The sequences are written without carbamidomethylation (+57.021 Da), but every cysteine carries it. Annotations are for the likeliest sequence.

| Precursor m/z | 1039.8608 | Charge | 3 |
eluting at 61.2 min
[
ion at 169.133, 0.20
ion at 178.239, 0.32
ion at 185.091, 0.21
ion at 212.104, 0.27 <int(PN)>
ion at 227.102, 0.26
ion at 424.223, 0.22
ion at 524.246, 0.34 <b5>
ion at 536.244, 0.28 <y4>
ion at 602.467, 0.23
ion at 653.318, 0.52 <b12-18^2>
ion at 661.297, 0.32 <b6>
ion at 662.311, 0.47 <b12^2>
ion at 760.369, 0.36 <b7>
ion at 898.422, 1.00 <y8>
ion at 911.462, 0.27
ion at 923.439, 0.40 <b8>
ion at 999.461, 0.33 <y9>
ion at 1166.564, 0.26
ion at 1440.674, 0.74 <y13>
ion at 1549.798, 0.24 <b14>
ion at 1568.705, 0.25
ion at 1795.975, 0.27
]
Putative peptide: ALSDHHVYLEGTLLKPNMVTPGHACTQK
Estimated confidence: 90%
Modified residues: only the fixed ones | Elemental formula: C136H217N39O41S2 | Theoretical neutral mass: 3116.5536 Da | Precursor error: +2.2 ppm | Share of listed intensity explained: 68% | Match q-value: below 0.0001 | Observed mass: 3116.561 Da | Residues whose order the peaks leave open: A1-H5, L9-T12, P16-V19, P21-A24, C25-K28

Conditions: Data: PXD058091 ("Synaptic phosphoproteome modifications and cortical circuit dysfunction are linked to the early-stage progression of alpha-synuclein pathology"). Organism: Mus musculus. The digestion used trypsin. These are HCD spectra acquired on Orbitrap Fusion Lumos.